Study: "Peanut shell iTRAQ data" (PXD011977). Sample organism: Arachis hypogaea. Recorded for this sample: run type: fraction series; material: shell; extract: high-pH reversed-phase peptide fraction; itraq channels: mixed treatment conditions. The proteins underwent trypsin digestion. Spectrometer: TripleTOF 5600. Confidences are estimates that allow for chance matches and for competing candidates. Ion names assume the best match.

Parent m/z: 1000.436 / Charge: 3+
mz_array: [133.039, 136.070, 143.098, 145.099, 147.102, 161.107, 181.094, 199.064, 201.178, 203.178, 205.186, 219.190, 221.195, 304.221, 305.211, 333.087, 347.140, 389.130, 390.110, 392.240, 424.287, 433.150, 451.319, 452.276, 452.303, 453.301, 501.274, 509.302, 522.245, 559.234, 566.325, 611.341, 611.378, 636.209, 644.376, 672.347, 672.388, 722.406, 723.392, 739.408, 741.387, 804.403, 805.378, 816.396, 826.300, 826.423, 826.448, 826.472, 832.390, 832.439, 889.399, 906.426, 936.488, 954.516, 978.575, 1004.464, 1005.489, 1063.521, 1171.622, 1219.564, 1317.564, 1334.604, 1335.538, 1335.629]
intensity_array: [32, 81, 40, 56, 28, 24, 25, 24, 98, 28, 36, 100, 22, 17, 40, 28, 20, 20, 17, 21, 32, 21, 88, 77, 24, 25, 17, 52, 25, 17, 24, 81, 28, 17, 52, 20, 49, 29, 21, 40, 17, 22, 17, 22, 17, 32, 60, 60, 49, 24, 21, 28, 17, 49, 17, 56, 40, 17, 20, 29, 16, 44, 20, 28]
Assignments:
whole tag	305.211
internal-C(+57.02)GD	333.087
internal-C(+57.02)GDG	390.110
a1+	424.287
internal-C(+57.02)GNT	433.150
y1+	451.319
b1+	452.276
b2+	509.302
y2+	611.341
a3+	644.376
y3+	739.408
a4+	804.403
y4+	826.448
b4+	832.390
y5-H2O+	936.488
y5+	954.516
What it could be:
- (+304.21)-FGYC(+57.02)GNTNDYC(+57.02)GDGC(+57.02)QSQC(+57.02)K(+304.21) | 90%
Modified residues: an iTRAQ 8-plex tag on the N-terminus, carbamidomethylation on C4, carbamidomethylation on C11, carbamidomethylation on C15, carbamidomethylation on C19 and an iTRAQ 8-plex tag on K20
Calculated mass: 2998.2564 Da
Backbone bonds with an ion: 8 of 19
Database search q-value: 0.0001
Observed mass: 2998.286 Da